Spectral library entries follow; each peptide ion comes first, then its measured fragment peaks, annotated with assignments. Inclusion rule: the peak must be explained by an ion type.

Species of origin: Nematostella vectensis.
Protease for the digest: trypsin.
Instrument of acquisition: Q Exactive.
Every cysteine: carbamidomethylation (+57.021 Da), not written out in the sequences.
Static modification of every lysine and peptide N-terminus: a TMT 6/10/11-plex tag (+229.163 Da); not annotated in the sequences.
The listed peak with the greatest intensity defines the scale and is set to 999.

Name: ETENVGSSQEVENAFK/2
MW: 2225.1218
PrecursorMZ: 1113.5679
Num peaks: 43
230.170 999 tag ion
331.217 191 a1
345.139 44 int. TEN
359.212 422 b1
376.275 641 y1
432.265 83 a2
460.259 217 b2
523.343 371 y2
561.306 100 a3
589.301 355 b3
594.380 236 y3
675.348 103 y10-H2O²⁺
691.394 36 y4-NH3
703.344 635 b4
708.422 308 y4
774.417 231 a5
802.412 353 b5
819.454 37 y5-H2O
837.464 224 y5
859.433 194 b6
918.468 42 a7
928.454 30 b7-H2O
936.532 129 y6
946.463 114 b7
1033.497 63 b8
1065.576 84 y7
1104.560 33 parent-H2O²⁺
1161.556 75 b9
1176.615 32 y8-NH3
1193.632 41 y8
1262.599 30 a10
1280.666 68 y9
1290.599 210 b10
1367.696 59 y10
1389.667 82 b11
1407.697 50 y11-NH3
1424.718 193 y11
1518.707 63 b12
1523.788 60 y12
1632.751 48 b13
1637.826 41 y13
1703.779 47 b14
1850.870 36 b15
Confidence: 99%

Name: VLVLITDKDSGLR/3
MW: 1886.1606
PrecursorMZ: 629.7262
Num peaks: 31
112.087 75 imm(R-NH3)
143.117 46 int. GL-CO
158.092 122 y1-NH3
171.112 86 int. GL
175.118 574 y1
185.164 65 int. LV-CO
213.159 81 int. LV
230.169 857 tag ion
271.175 59 y2-NH3
301.242 283 a1
326.242 45 int. LVL
329.237 463 b1
432.254 999 y4
442.320 348 b2
473.290 92 int. DK
541.389 447 b3
547.280 49 y5
654.471 374 b4
689.362 48 int. TDKD
767.555 105 b5
904.537 598 y6
983.628 126 b7
1120.609 169 y8
1233.692 170 y9
1340.887 67 b8
1346.775 270 y10
1445.845 167 y11
1455.910 552 b9
1542.940 56 b10
1558.928 341 y12
1599.958 181 b11
Confidence: 99%

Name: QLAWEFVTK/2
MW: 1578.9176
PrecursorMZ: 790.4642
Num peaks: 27
101.071 27 imm(Q)
120.081 70 imm(F)
159.091 68 imm(W)
230.169 999 tag ion
330.232 179 a1
358.227 570 b1
376.274 389 y1
443.314 80 a2
471.311 348 b2
477.321 273 y2
500.249 35 int. LAWE
514.354 42 a3
542.347 418 b3
576.389 178 y3
700.430 64 a4
723.457 226 y4
728.425 107 b4
829.470 39 a5
852.498 154 y5
857.466 287 b5
976.541 30 a6
1004.535 172 b6
1038.575 194 y6
1103.601 93 b7
1109.616 189 y7
1204.650 50 b8
1222.698 144 y8
Confidence: 99%

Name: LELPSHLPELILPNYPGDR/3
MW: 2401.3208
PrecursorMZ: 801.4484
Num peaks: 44
110.071 999 imm(H)
112.087 21 imm(R-NH3)
136.075 19 imm(Y)
175.118 197 y1
199.107 57 int. PE-CO
199.180 15 int. LI-CO
211.143 22 int. LP
212.102 48 int. PN
223.155 23 int. HL-CO
227.102 225 int. PE
227.175 18 int. LI
230.169 87 tag ion
251.149 17 int. HL
315.258 22 a1
343.253 44 b1
375.164 27 int. PNY
427.192 62 y4-NH3
444.218 64 y4
453.269 67 int. LPEL
472.294 127 b2
557.383 29 a3
566.352 16 int. PELIL
585.378 258 b3
607.282 23 y5
644.263 16 int. PNYPGD
682.431 36 b4
704.294 18 y6-NH3
721.323 15 y6
741.467 42 a5
751.451 123 b5-H2O
769.462 364 b5
818.375 231 y7
878.526 235 a6
888.511 133 b6-H2O
906.521 276 b6
931.460 97 y8
991.612 37 a7
1019.605 125 b7
1044.543 56 y9
1157.625 41 y10
1245.697 41 b9
1286.666 24 y11
1358.776 21 b10
1383.720 157 y12
Confidence: 99%

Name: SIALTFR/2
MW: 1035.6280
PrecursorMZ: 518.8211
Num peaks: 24
112.087 150 imm(R-NH3)
120.081 686 imm(F)
158.092 274 y1-NH3
175.119 999 y1
221.128 116 int. TF-CO
230.169 874 tag ion
249.122 74 int. TF
289.206 63 a1
305.159 259 y2-NH3
317.201 196 b1
322.186 74 y2
402.290 55 a2
406.208 96 y3-NH3
430.285 211 b2
473.326 55 a3
501.322 610 b3
509.812 71 parent-H2O²⁺
586.409 43 a4
607.351 107 y5
614.405 462 b4
687.452 41 a5
697.441 184 b5-H2O
715.450 376 b5
720.435 90 y6
Confidence: 90%
Alternatives: SLALTFR (5%)